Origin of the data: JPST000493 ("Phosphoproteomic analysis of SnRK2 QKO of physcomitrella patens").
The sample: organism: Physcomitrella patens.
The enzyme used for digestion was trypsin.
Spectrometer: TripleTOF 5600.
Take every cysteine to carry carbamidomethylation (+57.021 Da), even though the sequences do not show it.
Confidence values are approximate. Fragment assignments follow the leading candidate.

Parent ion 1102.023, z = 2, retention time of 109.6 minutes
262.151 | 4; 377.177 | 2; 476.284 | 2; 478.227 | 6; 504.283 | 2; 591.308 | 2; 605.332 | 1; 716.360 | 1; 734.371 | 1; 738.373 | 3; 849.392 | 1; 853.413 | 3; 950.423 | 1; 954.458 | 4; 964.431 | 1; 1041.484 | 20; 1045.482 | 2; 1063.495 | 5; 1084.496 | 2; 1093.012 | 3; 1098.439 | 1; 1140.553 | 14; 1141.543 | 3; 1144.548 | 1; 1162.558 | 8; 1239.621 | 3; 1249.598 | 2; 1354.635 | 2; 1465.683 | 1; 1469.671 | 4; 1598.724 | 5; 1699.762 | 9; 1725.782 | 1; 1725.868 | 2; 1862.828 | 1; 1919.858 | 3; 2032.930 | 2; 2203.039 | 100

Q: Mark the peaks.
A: precursor (2203.039) | y9 (1041.484) | y10 (1140.553) | y15 (1699.762) | b11 (1162.558) | y4 (478.227) | y14 (1598.724) | b10 (1063.495) | y8 (954.458) | y13 (1469.671) | y2 (262.151) | y6 (738.373) | y7 (853.413) | precursor-H2O 2+ (1093.012) | y17 (1919.858) | y11 (1239.621) | y12 (1354.635) | a5 (476.284) | y5 (591.308) | b10-H2O (1045.482) | b5 (504.283) | y3 (377.177) | y18 (2032.930) | b12 (1249.598) | b8 (849.392) | b6 (605.332) | b14 (1465.683) | b11-H2O (1144.548) | b7 (734.371) | b9 (964.431) | b7-H2O (716.360) | y16 (1862.828)

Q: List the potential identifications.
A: GILGYTEDDVVSTDFITDSR
Estimated confidence: confident, 99%

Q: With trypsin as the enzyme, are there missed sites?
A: It has none.